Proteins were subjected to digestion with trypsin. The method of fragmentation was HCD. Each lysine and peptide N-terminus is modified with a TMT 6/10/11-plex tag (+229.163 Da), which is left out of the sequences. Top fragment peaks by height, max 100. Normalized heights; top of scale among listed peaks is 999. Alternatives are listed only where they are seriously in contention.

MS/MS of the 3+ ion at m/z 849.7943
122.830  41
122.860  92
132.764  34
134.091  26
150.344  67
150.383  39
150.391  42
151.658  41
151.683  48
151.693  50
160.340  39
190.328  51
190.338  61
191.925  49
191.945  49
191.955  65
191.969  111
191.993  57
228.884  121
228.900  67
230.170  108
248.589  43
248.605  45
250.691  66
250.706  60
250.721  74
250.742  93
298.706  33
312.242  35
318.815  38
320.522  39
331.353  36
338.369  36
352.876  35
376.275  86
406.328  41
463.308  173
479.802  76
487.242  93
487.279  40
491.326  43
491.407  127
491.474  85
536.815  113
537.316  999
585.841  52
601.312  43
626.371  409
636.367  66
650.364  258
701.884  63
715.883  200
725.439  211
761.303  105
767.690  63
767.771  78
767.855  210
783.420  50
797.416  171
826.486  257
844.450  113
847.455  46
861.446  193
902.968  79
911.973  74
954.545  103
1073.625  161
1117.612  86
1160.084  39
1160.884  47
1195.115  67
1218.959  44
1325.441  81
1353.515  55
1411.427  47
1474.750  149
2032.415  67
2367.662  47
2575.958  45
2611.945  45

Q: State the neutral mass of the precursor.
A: By the relation M = (m/z − 1.00728) × 3, M is 2546.361 Da.

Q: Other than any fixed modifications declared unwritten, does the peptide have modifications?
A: None.

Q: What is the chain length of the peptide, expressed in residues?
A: 15 amino acid residues.

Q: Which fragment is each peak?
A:
y1+: 376.28
y2+: 463.31
y3+: 626.37
y4+: 725.44
y5+: 826.49
y6+: 954.55
y7+: 1117.61
y10+: 1474.75
b4++: 479.80
b5+: 1073.63
b5++: 537.32
b6++: 585.84
b7++: 650.36
b8++: 715.88
b9++: 797.42
b10++: 861.45
b11++: 911.97
b11-H2O++: 902.97
cleaved tag: 230.17

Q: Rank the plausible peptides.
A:
1) EKLEDPEMYQTVYSK (confidence 98%)